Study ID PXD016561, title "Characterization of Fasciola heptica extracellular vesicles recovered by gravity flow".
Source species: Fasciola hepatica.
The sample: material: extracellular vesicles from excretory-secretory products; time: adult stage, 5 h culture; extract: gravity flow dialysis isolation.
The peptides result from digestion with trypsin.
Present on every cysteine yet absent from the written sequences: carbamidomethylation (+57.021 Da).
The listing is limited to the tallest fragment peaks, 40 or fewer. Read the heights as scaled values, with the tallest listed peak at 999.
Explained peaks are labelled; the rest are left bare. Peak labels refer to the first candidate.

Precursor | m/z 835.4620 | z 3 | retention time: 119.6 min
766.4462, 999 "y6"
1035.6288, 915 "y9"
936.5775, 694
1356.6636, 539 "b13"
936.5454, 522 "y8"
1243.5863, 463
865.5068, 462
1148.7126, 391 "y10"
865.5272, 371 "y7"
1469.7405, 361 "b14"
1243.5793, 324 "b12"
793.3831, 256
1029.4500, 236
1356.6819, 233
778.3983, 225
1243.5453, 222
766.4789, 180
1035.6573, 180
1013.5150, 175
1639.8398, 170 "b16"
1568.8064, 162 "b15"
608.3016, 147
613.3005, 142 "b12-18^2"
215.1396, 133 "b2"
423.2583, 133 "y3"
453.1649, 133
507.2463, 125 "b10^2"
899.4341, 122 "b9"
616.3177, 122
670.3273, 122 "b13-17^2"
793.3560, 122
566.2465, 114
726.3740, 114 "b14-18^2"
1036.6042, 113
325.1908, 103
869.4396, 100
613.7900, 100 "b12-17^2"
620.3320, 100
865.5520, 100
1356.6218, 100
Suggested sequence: TLSDAKPDANTEILVAVPFVYLK
Probability: 0.90
Close rivals: nothing close
Modified residues: none | Molecular formula: C116H186N26O35 | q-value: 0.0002 | Neutral mass: 2503.364 Da | Order not fixed by the main ion series: T1-L2, S3-A9, T11-E12, P18-V20, Y21-K23